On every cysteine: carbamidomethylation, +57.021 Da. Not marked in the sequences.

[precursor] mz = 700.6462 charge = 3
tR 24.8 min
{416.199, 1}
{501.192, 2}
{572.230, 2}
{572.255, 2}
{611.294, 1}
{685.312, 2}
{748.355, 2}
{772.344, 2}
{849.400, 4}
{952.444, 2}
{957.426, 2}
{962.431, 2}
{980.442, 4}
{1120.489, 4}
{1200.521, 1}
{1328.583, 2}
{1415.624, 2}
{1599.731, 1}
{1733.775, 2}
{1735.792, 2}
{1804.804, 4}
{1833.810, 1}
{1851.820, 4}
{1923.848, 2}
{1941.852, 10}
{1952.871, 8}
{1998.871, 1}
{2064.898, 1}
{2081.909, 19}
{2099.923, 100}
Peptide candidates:
1. TGHAMLHTMYGQSLAHDTE, probability 99%
Calculated mass: 2098.9201 Da | Matched intensity: 87% | Backbone bonds with an ion: 15 of 18 | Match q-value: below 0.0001 | Neutral mass: 2098.917 Da | Peptide ends: one end was not made by the enzyme | Order not shown by the fragments: A4-L6, H16-D17
Labelled peaks:
- 2099.923: precursor
- 1941.852: y17
- 1952.871: b18
- 980.442: b9
- 1851.820: b17
- 849.400: b8
- 1120.489: y10
- 1804.804: y16
- 748.355: b7
- 572.255: b10^2
- 1328.583: b12
- 962.431: b9-18
- 501.192: y4
- 957.426: y9
- 1415.624: b13
- 772.344: y7
- 685.312: y6
- 572.230: y5
- 1923.848: y17-18
- 952.444: a9
- 611.294: b6
- 1599.731: b15
- 1998.871: y18
- 1200.521: b11
- 416.199: b8-18^2
- 1833.810: b17-18

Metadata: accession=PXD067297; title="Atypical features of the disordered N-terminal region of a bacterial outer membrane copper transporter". organism=Caulobacter vibrioides NA1000. Conditions of this sample: strain: NA1000; medium: PYE. Digestion protease: trypsin. Data acquired on timsTOF Pro.